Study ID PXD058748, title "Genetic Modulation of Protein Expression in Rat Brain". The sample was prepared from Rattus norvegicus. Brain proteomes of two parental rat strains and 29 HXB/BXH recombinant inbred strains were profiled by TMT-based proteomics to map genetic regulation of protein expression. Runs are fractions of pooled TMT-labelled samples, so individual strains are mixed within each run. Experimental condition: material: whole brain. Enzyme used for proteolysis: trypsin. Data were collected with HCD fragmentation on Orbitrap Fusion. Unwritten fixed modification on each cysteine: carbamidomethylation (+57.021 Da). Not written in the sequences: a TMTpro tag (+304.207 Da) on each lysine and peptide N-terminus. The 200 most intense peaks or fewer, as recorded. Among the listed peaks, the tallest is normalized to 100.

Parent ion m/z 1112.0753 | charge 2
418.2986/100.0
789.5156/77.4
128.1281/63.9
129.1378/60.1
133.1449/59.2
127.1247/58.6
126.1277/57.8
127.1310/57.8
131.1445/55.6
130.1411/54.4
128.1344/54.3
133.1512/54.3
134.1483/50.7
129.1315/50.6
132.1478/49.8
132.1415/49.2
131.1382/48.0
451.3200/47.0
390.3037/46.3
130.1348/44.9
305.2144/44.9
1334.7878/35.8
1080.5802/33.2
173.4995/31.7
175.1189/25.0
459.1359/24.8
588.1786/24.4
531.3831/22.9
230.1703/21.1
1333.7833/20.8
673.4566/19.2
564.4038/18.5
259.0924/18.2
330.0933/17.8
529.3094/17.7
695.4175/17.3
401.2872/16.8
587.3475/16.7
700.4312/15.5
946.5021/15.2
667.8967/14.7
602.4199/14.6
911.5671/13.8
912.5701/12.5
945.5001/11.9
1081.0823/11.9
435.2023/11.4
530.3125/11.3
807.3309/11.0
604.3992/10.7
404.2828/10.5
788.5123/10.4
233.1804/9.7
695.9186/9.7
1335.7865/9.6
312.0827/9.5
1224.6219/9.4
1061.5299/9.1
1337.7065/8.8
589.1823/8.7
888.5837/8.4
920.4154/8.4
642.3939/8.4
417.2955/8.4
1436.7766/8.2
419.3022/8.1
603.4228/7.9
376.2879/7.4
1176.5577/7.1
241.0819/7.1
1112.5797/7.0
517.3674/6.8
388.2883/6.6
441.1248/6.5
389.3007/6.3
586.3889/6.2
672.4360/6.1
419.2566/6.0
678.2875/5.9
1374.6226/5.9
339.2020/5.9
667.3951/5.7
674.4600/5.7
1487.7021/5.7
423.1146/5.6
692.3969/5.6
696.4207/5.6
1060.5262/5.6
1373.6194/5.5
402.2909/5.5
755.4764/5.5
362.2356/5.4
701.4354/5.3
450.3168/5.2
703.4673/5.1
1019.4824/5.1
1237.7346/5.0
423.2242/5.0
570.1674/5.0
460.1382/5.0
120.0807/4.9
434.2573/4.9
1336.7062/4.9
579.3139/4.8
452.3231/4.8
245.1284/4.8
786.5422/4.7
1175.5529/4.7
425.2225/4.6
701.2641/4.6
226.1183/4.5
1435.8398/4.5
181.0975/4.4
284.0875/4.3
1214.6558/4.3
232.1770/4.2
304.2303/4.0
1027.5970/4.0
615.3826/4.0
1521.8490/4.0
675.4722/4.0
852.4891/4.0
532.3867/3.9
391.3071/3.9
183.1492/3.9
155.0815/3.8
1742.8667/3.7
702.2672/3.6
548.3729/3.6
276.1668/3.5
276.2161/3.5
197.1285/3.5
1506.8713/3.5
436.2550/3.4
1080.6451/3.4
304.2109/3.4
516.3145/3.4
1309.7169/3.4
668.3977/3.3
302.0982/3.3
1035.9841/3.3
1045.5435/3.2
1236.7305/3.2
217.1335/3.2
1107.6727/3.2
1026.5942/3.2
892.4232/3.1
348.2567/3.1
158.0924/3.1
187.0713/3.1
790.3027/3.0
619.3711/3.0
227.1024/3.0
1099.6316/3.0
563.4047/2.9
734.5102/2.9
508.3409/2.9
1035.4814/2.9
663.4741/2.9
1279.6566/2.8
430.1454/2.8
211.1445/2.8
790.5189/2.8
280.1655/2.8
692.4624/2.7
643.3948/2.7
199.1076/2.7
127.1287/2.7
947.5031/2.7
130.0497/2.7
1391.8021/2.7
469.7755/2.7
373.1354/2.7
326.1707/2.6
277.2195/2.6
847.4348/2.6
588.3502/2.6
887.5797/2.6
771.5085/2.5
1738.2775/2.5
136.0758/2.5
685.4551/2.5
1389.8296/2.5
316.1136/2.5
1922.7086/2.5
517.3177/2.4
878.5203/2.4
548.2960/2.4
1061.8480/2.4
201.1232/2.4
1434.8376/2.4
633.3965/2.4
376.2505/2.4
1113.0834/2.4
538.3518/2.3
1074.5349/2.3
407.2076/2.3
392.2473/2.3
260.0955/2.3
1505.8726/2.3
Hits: {"LLAALM[Oxidation]DDDVGSGEDLLR": 0.99}
PTMs: oxidation on M6 | Calculated mass: 2222.1425 Da | Order taken from the database: M6-D7, V10-E14
Interpreted peaks:
  126.1277 tag reporter
  127.1247 tag reporter
  127.1287 tag reporter
  127.1310 tag reporter
  128.1281 tag reporter
  128.1344 tag reporter
  129.1315 tag reporter
  129.1378 tag reporter
  130.1348 tag reporter
  130.1411 tag reporter
  131.1382 tag reporter
  131.1445 tag reporter
  132.1415 tag reporter
  132.1478 tag reporter
  133.1449 tag reporter
  133.1512 tag reporter
  134.1483 tag reporter
  158.0924 y(1)-NH3
  175.1189 y(1)
  284.0875 GED-H2O internal
  302.0982 GED internal
  305.2144 whole tag
  390.3037 a(1)
  391.3071 a(1) M+1
  401.2872 y(3)
  402.2909 y(3) M+1
  418.2986 b(1)
  419.3022 b(1) M+1
  516.3145 y(4)
  531.3831 b(2)
  532.3867 b(2) M+1
  602.4199 b(3)
  603.4228 b(3) M+1
  673.4566 b(4)
  674.4600 b(4) M+1
  786.5422 b(5)
  945.5001 y(9)
  1060.5262 y(10)
  1099.6316 b(8)-CH4SO
  1175.5529 y(11)
  1214.6558 b(9)-CH4SO
  1373.6194 y(13)-CH4SO
  1374.6226 y(13)-CH4SO M+1